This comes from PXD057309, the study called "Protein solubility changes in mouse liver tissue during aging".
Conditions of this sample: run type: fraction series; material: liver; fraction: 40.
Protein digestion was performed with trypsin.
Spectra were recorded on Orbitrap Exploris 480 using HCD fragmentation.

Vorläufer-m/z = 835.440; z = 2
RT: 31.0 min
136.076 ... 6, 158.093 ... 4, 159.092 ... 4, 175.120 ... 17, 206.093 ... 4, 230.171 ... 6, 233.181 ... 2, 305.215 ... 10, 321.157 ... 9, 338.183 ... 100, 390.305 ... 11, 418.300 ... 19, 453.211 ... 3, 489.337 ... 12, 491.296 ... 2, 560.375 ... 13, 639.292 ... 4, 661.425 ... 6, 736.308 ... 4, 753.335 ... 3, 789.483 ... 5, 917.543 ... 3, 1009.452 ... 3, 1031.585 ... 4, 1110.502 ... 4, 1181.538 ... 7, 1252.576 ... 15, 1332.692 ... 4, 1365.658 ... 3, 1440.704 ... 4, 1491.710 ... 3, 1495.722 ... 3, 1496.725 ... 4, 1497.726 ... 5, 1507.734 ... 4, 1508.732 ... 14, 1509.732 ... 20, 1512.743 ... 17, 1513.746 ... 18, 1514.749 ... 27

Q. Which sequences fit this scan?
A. [TMTpro]-LAATQQNWDYR (prob. 99%)

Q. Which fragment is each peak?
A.
136.076  immonium Y
158.093  y1-NH3
159.092  immonium W
175.120  y1
305.215  intact tag
321.157  y2-NH3
338.183  y2
390.305  a1
418.300  b1
453.211  y3
489.337  b2
560.375  b3
639.292  y4
661.425  b4
736.308  y5-NH3
753.335  y5
789.483  b5
917.543  b6
1009.452  y7
1031.585  b7
1110.502  y8
1181.538  y9
1252.576  y10
1332.692  b9

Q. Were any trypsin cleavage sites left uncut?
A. None were missed.